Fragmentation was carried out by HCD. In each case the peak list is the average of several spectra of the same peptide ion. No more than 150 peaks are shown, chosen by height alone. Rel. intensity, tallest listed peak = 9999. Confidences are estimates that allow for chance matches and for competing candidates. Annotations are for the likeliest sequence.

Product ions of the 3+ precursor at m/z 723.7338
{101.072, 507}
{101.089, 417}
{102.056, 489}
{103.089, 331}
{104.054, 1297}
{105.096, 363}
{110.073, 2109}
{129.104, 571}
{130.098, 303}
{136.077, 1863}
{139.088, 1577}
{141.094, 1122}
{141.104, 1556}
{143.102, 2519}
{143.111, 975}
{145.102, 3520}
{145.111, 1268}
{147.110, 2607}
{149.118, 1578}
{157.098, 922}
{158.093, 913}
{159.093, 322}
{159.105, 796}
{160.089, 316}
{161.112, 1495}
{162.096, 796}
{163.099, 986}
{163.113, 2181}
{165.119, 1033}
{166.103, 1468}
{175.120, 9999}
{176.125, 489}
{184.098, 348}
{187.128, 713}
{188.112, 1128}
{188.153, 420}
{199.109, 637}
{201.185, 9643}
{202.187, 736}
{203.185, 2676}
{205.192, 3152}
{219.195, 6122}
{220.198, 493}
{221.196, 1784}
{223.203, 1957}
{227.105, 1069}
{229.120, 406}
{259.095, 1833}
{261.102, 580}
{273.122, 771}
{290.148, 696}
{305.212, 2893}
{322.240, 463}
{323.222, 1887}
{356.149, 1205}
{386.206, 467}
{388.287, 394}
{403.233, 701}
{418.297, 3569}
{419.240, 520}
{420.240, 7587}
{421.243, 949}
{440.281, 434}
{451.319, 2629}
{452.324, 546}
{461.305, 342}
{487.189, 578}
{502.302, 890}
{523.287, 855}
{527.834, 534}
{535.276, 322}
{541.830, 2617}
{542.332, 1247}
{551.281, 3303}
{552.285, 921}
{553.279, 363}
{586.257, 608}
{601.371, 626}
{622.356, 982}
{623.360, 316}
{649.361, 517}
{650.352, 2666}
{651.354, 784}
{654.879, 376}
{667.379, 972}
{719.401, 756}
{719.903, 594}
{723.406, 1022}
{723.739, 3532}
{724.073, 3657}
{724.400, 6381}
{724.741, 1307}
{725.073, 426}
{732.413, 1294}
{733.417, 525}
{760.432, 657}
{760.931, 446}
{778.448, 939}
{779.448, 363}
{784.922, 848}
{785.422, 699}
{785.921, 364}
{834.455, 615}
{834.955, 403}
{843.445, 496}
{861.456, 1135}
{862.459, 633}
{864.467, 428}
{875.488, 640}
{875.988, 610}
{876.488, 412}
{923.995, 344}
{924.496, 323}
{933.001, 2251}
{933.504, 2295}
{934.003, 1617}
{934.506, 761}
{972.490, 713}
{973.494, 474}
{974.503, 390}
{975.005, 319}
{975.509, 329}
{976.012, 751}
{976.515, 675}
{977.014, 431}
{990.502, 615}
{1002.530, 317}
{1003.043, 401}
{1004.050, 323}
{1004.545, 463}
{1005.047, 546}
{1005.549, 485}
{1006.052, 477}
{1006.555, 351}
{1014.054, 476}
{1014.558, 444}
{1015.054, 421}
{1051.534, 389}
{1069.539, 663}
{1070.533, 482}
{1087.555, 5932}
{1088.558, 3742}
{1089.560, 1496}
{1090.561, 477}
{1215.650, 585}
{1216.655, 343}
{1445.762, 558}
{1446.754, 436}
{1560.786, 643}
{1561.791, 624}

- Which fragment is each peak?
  [(175.120, "y1"), (290.148, "y2"), (403.233, "y3"), (502.302, "y4"), (601.371, "y5"), (732.413, "y6"), (861.456, "y7"), (990.502, "y8"), (1087.555, "y9"), (760.432, "y10²⁺"), (875.488, "y12²⁺"), (420.240, "b1"), (551.281, "b2"), (650.352, "b3"), (541.830, "b4²⁺"), (654.879, "b6²⁺"), (719.401, "b7²⁺"), (784.922, "b8²⁺"), (834.455, "b9²⁺"), (158.093, "y1-NH3"), (273.122, "y2-NH3"), (386.206, "y3-NH3"), (843.445, "y7-H2O"), (972.490, "y8-H2O"), (1069.539, "y9-H2O"), (535.276, "y9-H2O²⁺"), (523.287, "a2"), (622.356, "a3"), (723.739, "precursor³⁺"), (356.149, "internal-PEE"), (487.189, "internal-PEEM"), (586.257, "internal-PEEMV"), (102.056, "E immonium"), (104.054, "M immonium"), (305.212, "tag ion"), (176.125, "y1+i"), (421.243, "b1+i"), (542.332, "b4²⁺+i"), (552.285, "b2+i"), (553.279, "b2+2i"), (623.360, "a3+i"), (651.354, "b3+i"), (719.903, "b7²⁺+i"), (724.073, "precursor³⁺+i"), (724.400, "precursor³⁺+2i"), (724.741, "precursor³⁺+3i"), (733.417, "y6+i"), (760.931, "y10²⁺+i"), (785.422, "b8²⁺+i"), (785.921, "b8²⁺+2i"), (834.955, "b9²⁺+i"), (862.459, "y7+i"), (875.988, "y12²⁺+i"), (876.488, "y12²⁺+2i"), (973.494, "y8-H2O+i"), (974.503, "y8-H2O+2i"), (975.509, "y8-H2O+3i"), (1070.533, "y9-H2O+i"), (1088.558, "y9+i"), (1089.560, "y9+2i"), (1090.561, "y9+3i")]

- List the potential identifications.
  [iTRAQ8plex]-DMVK[iTRAQ8plex]PEEMVVLDR, probability 0.99